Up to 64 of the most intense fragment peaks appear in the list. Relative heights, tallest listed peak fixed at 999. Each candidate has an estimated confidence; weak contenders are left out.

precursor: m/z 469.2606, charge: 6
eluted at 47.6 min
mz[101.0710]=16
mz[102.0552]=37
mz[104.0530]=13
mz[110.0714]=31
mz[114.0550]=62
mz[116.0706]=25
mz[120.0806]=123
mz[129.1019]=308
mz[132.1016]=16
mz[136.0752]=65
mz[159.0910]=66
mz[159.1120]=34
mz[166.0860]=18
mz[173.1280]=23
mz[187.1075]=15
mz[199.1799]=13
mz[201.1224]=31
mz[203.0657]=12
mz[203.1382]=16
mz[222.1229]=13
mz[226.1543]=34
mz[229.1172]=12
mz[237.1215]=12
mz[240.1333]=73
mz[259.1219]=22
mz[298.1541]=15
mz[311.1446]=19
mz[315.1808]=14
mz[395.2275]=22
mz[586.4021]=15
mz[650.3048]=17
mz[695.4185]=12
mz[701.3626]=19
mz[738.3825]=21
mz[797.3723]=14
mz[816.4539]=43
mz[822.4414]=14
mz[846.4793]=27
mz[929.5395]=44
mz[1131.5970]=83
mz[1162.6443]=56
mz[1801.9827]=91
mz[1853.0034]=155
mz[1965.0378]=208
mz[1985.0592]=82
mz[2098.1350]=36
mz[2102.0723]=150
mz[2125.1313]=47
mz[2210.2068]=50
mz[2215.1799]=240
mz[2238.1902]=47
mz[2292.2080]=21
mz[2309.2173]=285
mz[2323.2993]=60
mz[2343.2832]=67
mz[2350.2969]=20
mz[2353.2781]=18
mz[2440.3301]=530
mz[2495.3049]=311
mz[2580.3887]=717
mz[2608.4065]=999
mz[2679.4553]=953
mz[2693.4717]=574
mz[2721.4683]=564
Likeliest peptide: [Acetyl]-AEKPKLHYSNIRGRMESIRWLLA 99%
Mods: acetylation on the N-terminus
Molecular formula: C126H204N38O33S
Calculated monoisotopic mass: 2809.5174 Da
Intensity explained: 77%
Protein: Glutathione S-transferase A2 (GSTA2, P09210)
Location: 2-24
Neutral mass: 2809.520 Da
Assignments:
203.1382 → y2
1801.9827 → y15
1965.0378 → y16
701.3626 → y17 3+
2215.1799 → y18
2343.2832 → y19
2440.3301 → y20
114.0550 → b1
846.4793 → b7
2309.2173 → b19
2495.3049 → b20
2608.4065 → b21
2721.4683 → b22
2679.4553 → y22-H2O
2292.2080 → b19-NH3
2580.3887 → a21
2693.4717 → a22
173.1280 → internal SI-CO
201.1224 → internal SI
226.1543 → internal KP
102.0552 → immonium E
104.0530 → immonium M
110.0714 → immonium H
136.0752 → immonium Y
159.0910 → immonium W

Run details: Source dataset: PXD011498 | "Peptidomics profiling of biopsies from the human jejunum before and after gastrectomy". In terms of species, the sample is from Homo sapiens. Sample details: material: jejunum biopsy tissue; extract: peptides, guanidine HCl homogenate, acetonitrile precipitation, HLB solid phase extraction, reduced and alkylated. The analysis was done without digesting the sample with a protease. The instrument was Q Exactive.